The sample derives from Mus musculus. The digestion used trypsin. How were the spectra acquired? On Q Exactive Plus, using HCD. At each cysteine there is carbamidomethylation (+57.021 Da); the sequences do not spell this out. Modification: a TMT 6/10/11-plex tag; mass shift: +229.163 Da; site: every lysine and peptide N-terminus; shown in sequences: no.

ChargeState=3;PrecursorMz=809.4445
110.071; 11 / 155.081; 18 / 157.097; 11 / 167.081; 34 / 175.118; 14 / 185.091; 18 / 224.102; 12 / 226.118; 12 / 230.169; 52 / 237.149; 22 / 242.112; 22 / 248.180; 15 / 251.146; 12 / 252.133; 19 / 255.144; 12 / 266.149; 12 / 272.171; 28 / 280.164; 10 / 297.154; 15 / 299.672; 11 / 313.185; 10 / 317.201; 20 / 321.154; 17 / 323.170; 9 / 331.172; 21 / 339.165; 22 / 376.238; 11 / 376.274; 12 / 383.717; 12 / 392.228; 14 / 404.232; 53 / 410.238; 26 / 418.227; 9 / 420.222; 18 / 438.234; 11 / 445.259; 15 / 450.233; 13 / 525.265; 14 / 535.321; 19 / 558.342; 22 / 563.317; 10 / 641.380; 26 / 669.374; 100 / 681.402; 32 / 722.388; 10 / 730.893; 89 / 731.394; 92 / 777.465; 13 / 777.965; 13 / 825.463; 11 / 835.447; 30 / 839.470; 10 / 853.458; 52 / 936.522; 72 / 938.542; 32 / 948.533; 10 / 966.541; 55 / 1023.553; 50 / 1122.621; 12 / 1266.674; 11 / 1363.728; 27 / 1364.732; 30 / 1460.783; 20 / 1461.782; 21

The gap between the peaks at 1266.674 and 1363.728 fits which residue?
The gap equals 97.054 and corresponds to proline (P), which has a residue mass of 97.053.

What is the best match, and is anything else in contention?
SSPPAPSLPPGSVSPGTPQALPR
Estimated probability: 0.99

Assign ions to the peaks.
y1 at 175.12; y2 at 272.17; y6 at 681.40; y8 at 839.47; y9 at 936.52; y10 at 1023.55; y11 at 1122.62; y13 at 1266.67; y14 at 1363.73; y15 at 1460.78; y15(2+) at 730.89; b1 at 317.20; b2 at 404.23; b5 at 669.37; b7 at 853.46; b8 at 966.54; y2-NH3 at 255.14; b7-H2O at 835.45; b8-H2O at 948.53; a2 at 376.24; a5 at 641.38; a7 at 825.46; a8 at 938.54; internal PG at 155.08; internal SP-CO at 157.10; internal SP-H2O at 167.08; internal SP at 185.09; internal PGS-H2O at 224.10; internal PQ at 226.12; internal PGS at 242.11; internal PPG at 252.13; internal PPA at 266.15; internal PQA at 297.15; internal QAL at 313.19; internal PPGS at 339.17; internal PQAL at 410.24; internal PPGSV at 438.23; internal PPAPS at 450.23; internal PPGSVS at 525.27; internal PPAPSL at 563.32; intact tag at 230.17; y15(2+) isotope at 731.39; y14 isotope at 1364.73; y15 isotope at 1461.78

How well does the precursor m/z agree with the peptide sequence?
Computed m/z 809.4462, giving -2.1 ppm error.

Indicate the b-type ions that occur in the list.
b1, b2, b5, b7 and b8.

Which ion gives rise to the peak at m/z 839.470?
The ion observed at m/z 839.470 is y8. It represents the last 8 residues (GTPQALPR), charge 1+.